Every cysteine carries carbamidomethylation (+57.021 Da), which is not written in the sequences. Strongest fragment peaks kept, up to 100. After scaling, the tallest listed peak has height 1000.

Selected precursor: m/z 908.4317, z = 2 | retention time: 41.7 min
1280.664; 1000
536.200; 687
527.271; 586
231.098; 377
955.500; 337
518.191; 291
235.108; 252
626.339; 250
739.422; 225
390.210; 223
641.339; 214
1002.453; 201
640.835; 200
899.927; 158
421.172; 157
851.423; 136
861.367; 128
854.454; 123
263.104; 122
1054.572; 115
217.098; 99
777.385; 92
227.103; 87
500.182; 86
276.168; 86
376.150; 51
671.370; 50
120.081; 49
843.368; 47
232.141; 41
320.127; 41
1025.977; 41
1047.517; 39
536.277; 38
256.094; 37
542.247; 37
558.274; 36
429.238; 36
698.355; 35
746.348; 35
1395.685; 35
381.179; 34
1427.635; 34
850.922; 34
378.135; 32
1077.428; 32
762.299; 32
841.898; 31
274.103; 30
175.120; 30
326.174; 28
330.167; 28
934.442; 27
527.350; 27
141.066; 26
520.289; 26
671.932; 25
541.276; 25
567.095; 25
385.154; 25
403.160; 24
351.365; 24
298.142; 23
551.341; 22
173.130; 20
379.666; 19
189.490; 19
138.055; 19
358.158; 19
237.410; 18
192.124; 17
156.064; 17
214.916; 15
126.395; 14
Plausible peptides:
1. N[Deamidated]FGTDPEVTDLVHNTR	99%
PTMs: deamidation on N1; Calculated monoisotopic mass: 1814.8435 Da; Precursor mass error: +2.9 ppm; Intensity explained: 75%; Cleavages seen: 14 of 15; From protein: Carboxypeptidase D (CPD, O75976); Residues: 584-599; Observed mass: 1814.849 Da
Fragment annotation: 120.081 [F immonium] | 175.120 [y1] | 227.103 [int PE] | 235.108 [a2] | 256.094 [int GTD-H2O] | 263.104 [b2] | 274.103 [int GTD] | 276.168 [y2] | 320.127 [b3] | 326.174 [int PEV] | 330.167 [int EVT] | 390.210 [y3] | 403.160 [b4-H2O] | 421.172 [b4] | 429.238 [int VTDL] | 518.191 [b5-H2O] | 527.271 [y4] | 536.200 [b5] | 542.247 [int PEVTD] | 626.339 [y5] | 640.835 [y11²⁺] | 641.339 [y11²⁺+i] | 698.355 [y12²⁺] | 739.422 [y6] | 762.299 [b7] | 777.385 [y14²⁺] | 850.922 [y15²⁺] | 854.454 [y7] | 861.367 [b8] | 899.927 [prec-NH3²⁺] | 955.500 [y8] | 1054.572 [y9] | 1280.664 [y11] | 1395.685 [y12]

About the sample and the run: This one is from Homo sapiens. Protein cleavage by trypsin. Ion dissociation was performed by HCD.